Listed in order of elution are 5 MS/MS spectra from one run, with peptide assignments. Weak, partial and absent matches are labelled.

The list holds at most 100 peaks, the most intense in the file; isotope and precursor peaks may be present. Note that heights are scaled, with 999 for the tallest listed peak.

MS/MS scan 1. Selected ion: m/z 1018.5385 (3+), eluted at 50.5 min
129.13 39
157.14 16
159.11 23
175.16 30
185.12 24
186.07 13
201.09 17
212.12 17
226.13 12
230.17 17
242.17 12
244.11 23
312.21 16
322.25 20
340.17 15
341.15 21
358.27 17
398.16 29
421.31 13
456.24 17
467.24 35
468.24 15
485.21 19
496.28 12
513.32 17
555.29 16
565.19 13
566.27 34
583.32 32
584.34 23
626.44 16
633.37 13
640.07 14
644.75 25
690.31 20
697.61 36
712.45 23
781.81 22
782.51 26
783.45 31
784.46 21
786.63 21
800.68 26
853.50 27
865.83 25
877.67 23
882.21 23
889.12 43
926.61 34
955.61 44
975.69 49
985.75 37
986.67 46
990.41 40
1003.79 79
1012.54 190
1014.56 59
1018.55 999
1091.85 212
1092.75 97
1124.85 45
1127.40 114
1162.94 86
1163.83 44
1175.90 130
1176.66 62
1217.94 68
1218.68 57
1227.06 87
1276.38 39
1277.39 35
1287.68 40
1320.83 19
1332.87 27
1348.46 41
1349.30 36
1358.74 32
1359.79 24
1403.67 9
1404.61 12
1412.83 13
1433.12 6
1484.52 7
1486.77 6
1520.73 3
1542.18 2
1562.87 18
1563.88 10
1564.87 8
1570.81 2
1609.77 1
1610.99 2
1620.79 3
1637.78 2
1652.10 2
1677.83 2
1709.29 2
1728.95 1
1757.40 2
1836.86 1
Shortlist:
1. QTQGSVQAAPGWIELKAPNLHEALHQTK with an M+1 precursor: 0.98
Peaks accounted for:
129.13 → y1-H2O+
159.11 → imm. W
212.12 → b2-H2O+
340.17 → b3-H2O+
341.15 → b3-NH3+
398.16 → b4-NH3+
485.21 → b5-NH3+
496.28 → y4-NH3+
513.32 → y4+
583.32 → b6-H2O+
626.44 → y5+
697.61 → y6+
712.45 → b7-NH3+
782.51 → b8-H2O+
783.45 → b8-NH3+
800.68 → y14++
853.50 → b9-H2O+
975.69 → y27+++
1012.54 → precursor-H2O+++
1014.56 → y17++
1091.85 → y19++
1127.40 → y20++
1162.94 → y21++
1217.94 → y22-H2O++
1227.06 → y22++
1276.38 → y23++
1287.68 → y11+
1348.46 → y25++
1358.74 → y12+
1359.79 → y12+ isotope
1486.77 → y13+
1728.95 → y15+

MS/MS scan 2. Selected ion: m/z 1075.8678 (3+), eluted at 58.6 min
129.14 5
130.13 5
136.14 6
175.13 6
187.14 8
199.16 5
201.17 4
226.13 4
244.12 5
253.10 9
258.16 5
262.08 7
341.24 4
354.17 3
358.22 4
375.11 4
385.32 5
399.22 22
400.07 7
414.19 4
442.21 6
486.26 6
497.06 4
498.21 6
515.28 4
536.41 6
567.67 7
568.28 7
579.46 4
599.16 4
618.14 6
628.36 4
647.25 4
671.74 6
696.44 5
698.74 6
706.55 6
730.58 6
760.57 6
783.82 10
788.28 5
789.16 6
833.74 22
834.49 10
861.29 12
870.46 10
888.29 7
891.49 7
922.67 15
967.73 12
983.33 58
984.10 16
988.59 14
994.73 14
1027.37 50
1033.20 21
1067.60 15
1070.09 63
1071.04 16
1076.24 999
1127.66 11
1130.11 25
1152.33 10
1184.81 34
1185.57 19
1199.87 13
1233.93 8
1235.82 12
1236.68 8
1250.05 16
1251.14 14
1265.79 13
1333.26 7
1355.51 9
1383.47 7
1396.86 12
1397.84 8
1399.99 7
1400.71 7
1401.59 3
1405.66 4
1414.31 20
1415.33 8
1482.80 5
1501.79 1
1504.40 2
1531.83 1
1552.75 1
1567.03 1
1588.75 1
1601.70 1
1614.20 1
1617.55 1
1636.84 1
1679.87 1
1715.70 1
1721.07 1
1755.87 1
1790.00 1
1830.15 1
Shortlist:
1. YDYLGDRRPVPAGLFPYNYPSSPTVHDK with an M+1 precursor: 0.85
2. YDYLGDRRPVPAGLFPYN(+0.98)YPSSPTVHDK: 0.15
Deamidation and a 13C precursor both add about 1 Da.
Peaks accounted for (best match):
129.14 → y1-H2O+
136.14 → imm. Y
244.12 → y2-H2O+
262.08 → y2+
399.22 → y3+
400.07 → y3+ isotope
414.19 → a3+
442.21 → b3+
498.21 → y4+
696.44 → y6+
833.74 → y22+++
861.29 → b15++
870.46 → y8+
967.73 → y9+
983.33 → y26+++
1235.82 → b10+
1236.68 → b10+ isotope
1250.05 → y22++
1355.51 → b24-H2O++
1383.47 → y25-H2O++
1721.07 → b15+

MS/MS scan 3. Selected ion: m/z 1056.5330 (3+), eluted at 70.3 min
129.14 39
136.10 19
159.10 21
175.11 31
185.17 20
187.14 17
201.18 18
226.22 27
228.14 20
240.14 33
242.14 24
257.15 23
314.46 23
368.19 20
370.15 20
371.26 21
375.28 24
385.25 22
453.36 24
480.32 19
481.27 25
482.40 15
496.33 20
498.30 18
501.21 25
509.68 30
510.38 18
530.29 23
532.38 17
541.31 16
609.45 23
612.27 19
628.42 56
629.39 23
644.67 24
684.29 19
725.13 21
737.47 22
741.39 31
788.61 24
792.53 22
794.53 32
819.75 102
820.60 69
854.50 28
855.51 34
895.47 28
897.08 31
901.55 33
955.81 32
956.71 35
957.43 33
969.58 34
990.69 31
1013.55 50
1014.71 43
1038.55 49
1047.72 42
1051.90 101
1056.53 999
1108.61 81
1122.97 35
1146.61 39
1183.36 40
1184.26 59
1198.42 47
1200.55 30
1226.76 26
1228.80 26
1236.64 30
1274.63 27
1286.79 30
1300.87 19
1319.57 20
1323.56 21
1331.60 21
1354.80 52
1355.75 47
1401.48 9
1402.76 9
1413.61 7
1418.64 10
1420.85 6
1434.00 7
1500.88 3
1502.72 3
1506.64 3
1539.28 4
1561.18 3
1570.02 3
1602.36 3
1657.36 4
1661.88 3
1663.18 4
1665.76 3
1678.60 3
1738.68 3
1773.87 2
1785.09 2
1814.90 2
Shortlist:
1. NRVKPHFRSSSGSEHSTEGSVSLGDGPLSR: 0.60
2. anything else: 0.40
Peaks accounted for:
136.10 → b2++
175.11 → y1+
370.15 → b3+
375.28 → y3+
480.32 → b4-H2O+
481.27 → b4-NH3+
498.30 → b4+
684.29 → y7-NH3+
901.55 → y9+
969.58 → b28+++
1570.02 → b14+
1814.90 → y18+

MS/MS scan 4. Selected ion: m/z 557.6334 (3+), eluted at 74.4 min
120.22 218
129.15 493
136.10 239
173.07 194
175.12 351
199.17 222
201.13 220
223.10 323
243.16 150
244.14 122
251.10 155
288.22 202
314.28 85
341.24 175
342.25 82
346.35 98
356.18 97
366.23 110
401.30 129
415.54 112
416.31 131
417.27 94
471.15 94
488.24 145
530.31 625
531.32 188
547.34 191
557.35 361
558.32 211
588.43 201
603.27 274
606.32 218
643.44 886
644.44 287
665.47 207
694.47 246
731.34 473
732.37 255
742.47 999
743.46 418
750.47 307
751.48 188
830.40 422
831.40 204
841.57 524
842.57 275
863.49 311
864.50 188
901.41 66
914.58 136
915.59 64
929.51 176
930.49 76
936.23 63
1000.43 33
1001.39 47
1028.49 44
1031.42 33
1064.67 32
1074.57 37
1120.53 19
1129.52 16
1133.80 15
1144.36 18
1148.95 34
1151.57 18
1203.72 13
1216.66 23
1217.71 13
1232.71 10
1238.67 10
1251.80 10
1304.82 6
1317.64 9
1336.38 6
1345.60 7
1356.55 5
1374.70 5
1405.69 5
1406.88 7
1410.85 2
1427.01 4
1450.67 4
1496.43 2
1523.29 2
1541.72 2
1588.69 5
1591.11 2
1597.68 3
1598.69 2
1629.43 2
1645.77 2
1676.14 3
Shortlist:
1. PDQFDQVVVLNQLR: 0.99
Peaks accounted for:
120.22 → imm. F
175.12 → y1+
288.22 → y2+
341.24 → b3+
366.23 → b6++
415.54 → b7++
416.31 → y3+
471.15 → y8++ or b4-NH3+
488.24 → b4+
530.31 → y4+
531.32 → y4+ isotope
603.27 → b5+
643.44 → y5+
644.44 → y5+ isotope
731.34 → b6+
732.37 → b6+ isotope
742.47 → y6+
743.46 → y6+ isotope
830.40 → b7+
831.40 → b7+ isotope
841.57 → y7+
842.57 → y7+ isotope
929.51 → b8+
930.49 → b8+ isotope
1028.49 → b9+

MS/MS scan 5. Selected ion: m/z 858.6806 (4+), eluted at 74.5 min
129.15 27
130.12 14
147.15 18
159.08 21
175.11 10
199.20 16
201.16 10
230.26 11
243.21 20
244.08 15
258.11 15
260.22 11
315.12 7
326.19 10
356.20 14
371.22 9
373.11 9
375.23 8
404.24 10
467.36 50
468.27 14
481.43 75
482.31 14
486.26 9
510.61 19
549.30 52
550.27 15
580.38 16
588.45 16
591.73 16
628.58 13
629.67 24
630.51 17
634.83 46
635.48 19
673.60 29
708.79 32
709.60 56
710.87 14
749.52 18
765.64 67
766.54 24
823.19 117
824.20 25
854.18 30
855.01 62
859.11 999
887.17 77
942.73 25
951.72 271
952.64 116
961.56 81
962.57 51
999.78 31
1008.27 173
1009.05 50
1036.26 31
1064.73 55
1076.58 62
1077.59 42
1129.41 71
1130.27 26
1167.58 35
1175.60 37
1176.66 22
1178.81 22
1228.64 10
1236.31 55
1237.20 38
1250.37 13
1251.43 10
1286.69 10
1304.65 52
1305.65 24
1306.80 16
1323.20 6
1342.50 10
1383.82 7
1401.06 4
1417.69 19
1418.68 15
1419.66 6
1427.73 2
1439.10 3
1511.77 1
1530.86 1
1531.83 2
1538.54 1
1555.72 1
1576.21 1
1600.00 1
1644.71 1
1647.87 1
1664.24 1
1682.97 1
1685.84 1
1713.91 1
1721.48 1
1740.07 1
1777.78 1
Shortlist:
1. IQEIEYM(+15.99)ENHINSKRLNNDLVGSTEN(+0.98)LLK: 0.55
2. anything else: 0.45
Peaks accounted for:
129.15 → y1-H2O+
147.15 → y1+
243.21 → y2-NH3+
260.22 → y2+
356.20 → y3-NH3+
371.22 → b3+
373.11 → y3+
467.36 → b4-NH3+
468.27 → b4-NH3+ isotope
481.43 → y9++
708.79 → b11++
709.60 → y13++
854.18 → precursor-H2O++++
951.72 → y17++ or b15++
961.56 → y9+
962.57 → y9+ isotope
1008.27 → b16++
1236.31 → b20++
1417.69 → y13+
1418.68 → y13+ isotope

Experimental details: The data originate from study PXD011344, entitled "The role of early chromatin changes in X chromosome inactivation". The sample is from Mus musculus. Sample conditions: strain: TX1072 female embryonic stem cell line or derived clone; material: embryonic stem cell nuclear extract; extract: anti-FLAG immunoprecipitation, on-bead digest. Proteins were subjected to digestion with trypsin. These are HCD spectra acquired on Orbitrap Fusion. The fragment scans are low resolution (about ±0.5 m/z).